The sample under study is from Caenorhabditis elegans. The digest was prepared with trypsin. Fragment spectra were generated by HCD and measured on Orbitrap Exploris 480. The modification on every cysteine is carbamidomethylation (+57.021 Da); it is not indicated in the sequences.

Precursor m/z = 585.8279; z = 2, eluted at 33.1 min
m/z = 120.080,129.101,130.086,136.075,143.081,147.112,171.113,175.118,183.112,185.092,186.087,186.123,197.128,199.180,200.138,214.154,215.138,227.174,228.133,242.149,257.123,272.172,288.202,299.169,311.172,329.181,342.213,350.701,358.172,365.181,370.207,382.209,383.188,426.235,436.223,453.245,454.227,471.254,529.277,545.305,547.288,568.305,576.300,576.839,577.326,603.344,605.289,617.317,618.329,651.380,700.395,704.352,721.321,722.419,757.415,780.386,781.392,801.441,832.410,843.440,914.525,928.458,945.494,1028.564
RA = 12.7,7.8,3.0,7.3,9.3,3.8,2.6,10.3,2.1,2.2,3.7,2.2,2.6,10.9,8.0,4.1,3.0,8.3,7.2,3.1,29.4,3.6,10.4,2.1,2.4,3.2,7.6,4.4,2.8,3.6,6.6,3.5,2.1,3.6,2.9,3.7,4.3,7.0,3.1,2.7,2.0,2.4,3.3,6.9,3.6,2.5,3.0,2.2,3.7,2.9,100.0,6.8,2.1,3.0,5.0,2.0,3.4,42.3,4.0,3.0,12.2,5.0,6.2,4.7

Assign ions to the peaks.
175.12 -> y1, 288.20 -> y2, 603.34 -> y5, 700.40 -> y6, 350.70 -> y6^2, 801.44 -> y7, 914.53 -> y8, 1028.56 -> y9, 143.08 -> b2, 257.12 -> b3, 370.21 -> b4, 471.25 -> b5, 568.31 -> b6, 453.25 -> b5-18, 454.23 -> b5-17, 342.21 -> a4, 185.09 -> PS internal, 186.09 -> AN internal, 197.13 -> LT-18 internal, 200.14 -> NL-28 internal, 215.14 -> LT internal, 228.13 -> NL internal, 299.17 -> ANL internal, 311.17 -> NLT-18 internal, 329.18 -> NLT internal, 426.24 -> NLTP internal

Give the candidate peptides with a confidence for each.
  AANLTPSVEIR, 99%

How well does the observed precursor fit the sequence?
We calculate m/z 585.8275, so the error is +0.7 ppm.

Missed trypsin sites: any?
There are none.

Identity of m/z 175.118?
The m/z 175.118 peak is y1, meaning the last residue (R), charge 1+.